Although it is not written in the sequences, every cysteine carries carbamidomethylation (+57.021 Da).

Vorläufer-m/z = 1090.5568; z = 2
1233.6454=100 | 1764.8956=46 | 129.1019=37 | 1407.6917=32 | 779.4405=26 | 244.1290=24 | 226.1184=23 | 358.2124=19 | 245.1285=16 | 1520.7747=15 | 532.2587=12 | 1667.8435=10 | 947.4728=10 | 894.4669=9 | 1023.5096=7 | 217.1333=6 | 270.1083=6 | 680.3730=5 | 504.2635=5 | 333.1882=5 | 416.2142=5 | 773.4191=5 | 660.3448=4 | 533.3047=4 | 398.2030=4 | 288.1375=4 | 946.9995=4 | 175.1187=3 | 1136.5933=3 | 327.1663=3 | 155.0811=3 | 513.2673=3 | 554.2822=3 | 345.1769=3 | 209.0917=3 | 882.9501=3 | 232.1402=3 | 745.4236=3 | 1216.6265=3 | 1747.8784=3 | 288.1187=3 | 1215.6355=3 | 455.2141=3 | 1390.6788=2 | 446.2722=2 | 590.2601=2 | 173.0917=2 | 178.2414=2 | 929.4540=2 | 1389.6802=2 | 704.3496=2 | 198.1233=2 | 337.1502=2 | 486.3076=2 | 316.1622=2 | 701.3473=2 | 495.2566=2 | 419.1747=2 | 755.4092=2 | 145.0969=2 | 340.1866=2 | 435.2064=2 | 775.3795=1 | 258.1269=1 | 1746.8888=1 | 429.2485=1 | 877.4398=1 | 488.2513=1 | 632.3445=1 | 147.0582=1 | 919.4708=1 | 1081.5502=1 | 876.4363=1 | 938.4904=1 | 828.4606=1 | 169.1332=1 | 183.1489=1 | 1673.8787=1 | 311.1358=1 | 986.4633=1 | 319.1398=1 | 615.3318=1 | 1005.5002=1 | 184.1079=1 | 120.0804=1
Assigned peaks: none
ID: unknown

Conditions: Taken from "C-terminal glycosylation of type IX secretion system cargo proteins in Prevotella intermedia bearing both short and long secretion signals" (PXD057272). Species sampled: Prevotella intermedia ATCC 25611 = DSM 20706. Protein cleavage by trypsin. MS used: Orbitrap Fusion Lumos.